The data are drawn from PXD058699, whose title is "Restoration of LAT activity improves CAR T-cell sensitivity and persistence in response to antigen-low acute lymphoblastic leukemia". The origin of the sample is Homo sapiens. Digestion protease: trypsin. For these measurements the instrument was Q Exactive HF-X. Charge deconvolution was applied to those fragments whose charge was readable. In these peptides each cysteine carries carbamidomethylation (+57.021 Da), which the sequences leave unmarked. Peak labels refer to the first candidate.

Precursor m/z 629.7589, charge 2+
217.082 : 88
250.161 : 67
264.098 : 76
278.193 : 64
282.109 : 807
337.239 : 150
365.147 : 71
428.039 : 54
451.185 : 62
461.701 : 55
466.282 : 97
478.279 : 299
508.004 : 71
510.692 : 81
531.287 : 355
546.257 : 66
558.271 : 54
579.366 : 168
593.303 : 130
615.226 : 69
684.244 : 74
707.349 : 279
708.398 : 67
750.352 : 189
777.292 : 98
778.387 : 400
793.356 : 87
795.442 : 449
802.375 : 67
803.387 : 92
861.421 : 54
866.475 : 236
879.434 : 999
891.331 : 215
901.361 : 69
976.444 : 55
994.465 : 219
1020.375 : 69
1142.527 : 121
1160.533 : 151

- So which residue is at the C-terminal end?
  That is arginine (R).

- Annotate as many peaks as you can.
  478.279 y4
593.303 y5 +D
707.349 y6 +N
778.387 y7 +A
879.434 y8 +T
994.465 y9 +D
546.257 y10^2 +P
861.421 y8-H2O
976.444 y9-H2O
282.109 b3-H3PO4
217.082 internal DT

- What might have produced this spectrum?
  - S[Phospho]PDTANDGFVR 99%

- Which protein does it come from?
  Heterogeneous nuclear ribonucleoprotein H (HNRNPH1, P31943), residues 104 to 114; the same sequence is also encoded elsewhere (other genes: 1).